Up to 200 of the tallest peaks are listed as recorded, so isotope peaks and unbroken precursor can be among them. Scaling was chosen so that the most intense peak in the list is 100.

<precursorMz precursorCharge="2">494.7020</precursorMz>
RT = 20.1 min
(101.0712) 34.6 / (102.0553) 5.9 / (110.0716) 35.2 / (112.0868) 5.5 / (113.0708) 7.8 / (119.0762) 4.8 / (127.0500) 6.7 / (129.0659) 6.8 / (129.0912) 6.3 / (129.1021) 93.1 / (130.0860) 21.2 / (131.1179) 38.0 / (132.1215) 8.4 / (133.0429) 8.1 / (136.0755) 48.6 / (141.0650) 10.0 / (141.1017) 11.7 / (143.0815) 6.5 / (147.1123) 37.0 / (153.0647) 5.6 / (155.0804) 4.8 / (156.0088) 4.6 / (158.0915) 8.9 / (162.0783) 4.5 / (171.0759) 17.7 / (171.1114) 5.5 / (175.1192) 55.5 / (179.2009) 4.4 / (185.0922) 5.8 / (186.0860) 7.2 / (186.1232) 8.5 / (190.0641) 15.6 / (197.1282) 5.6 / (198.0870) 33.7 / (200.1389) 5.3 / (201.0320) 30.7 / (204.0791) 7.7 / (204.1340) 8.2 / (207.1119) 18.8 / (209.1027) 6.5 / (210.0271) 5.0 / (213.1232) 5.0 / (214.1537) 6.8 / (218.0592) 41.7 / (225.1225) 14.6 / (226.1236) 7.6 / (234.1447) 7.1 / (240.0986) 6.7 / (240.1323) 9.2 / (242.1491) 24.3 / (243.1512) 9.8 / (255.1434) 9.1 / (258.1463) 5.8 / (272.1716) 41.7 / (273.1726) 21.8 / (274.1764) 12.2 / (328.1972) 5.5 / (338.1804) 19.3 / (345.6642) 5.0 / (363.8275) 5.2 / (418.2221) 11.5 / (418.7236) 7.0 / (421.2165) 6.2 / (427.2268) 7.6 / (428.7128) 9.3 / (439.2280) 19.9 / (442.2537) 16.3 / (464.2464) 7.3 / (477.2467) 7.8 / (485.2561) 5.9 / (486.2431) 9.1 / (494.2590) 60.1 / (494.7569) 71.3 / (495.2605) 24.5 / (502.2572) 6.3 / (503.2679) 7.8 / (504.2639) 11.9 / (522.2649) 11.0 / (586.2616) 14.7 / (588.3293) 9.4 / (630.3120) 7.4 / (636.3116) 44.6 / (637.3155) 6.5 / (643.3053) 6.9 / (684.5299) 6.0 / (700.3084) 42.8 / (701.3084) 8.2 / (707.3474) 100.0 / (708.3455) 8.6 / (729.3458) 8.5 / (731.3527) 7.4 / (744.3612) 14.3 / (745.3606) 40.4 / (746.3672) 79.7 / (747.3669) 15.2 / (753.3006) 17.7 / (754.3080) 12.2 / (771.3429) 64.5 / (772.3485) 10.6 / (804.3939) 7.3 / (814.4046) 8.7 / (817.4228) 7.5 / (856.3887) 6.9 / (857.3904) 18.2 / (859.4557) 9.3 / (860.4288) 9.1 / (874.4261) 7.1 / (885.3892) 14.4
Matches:
  GC[Carbamidomethyl]ANM[Oxidation]TYR (99%)
Mods: carbamidomethylation on C2 and oxidation on M5 | Calculated mass: 987.3902 Da | Backbone bonds with an ion: 6 of 7 | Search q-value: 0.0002 | Protein match: Anoctamin-10 (Ano10, Q8BH79) | Location: 264-271 | Stretches of unproven order: G1-C2
Peaks accounted for: 707.3474 y6-CH4SO, 771.3429 y6, 175.1192 y1, 136.0755 immonium Y, 636.3116 y5-CH4SO, 700.3084 y5, 218.0592 b2, 439.2280 y3, 338.1804 y2, 190.0641 a2, 586.2616 y4, 522.2649 y4-CH4SO, 772.3485 y6+i, 158.0915 y1-NH3, 708.3455 y6-CH4SO+i, 701.3084 y5+i, 133.0429 immonium C(cam), 637.3155 y5-CH4SO+i, 421.2165 y3-H2O, 112.0868 immonium R-NH3

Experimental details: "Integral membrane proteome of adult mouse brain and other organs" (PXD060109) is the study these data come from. Sample from Mus musculus. Conditions of this sample: genotype: wild type; material: lung; extract: integral membrane fraction (carbonate-extracted); time: adult. The peptides result from digestion with trypsin.